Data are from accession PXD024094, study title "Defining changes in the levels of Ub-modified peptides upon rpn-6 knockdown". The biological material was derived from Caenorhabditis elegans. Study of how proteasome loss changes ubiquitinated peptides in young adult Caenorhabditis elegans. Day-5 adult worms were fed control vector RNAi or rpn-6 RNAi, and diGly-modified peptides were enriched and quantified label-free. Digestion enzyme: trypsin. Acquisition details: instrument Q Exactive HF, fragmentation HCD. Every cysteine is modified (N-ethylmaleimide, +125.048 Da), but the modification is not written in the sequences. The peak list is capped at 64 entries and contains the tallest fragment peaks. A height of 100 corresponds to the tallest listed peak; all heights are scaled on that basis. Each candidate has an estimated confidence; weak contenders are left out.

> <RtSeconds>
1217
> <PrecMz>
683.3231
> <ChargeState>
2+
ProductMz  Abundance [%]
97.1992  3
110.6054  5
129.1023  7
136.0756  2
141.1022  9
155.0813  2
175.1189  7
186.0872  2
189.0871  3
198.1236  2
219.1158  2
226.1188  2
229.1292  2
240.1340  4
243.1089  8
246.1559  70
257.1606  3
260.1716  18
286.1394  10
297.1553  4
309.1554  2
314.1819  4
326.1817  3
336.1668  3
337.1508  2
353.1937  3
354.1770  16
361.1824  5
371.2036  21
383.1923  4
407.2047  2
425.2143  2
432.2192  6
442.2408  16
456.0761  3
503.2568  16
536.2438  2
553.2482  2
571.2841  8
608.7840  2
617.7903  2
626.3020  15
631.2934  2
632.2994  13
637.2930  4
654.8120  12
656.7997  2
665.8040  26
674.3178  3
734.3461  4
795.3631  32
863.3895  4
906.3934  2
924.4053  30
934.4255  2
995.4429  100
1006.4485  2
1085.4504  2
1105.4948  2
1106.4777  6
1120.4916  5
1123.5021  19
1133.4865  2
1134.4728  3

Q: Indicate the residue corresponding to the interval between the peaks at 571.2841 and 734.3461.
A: The step is 163.0620; tyrosine (Y) has residue mass 163.0633 and matches it.

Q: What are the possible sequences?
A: K(+114.04)QAEYEAADAR
Estimated confidence: high

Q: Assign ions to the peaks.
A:
995.4429 → y9
246.1559 → y2
795.3631 → y7
924.4053 → y8
371.2036 → b2
1123.5021 → y10
354.1770 → b2-NH3
442.2408 → b3
503.2568 → y5
632.2994 → y6
571.2841 → b4
175.1189 → y1
432.2192 → y4
1106.4777 → y10-NH3
361.1824 → y3
1120.4916 → b9
863.3895 → b6
734.3461 → b5
674.3178 → prec-H2O++
353.1937 → b2-H2O
906.3934 → y8-H2O
425.2143 → b3-NH3
136.0756 → imm(Y)
1105.4948 → y10-H2O
553.2482 → y10-H2O++
229.1292 → y2-NH3
934.4255 → b7

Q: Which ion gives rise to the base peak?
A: That's y9 at m/z 995.4429, in other words the last 9 residues (AEYEAADAR), charge 1+.

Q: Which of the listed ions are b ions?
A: b2, b3, b4, b5, b6, b7 and b9.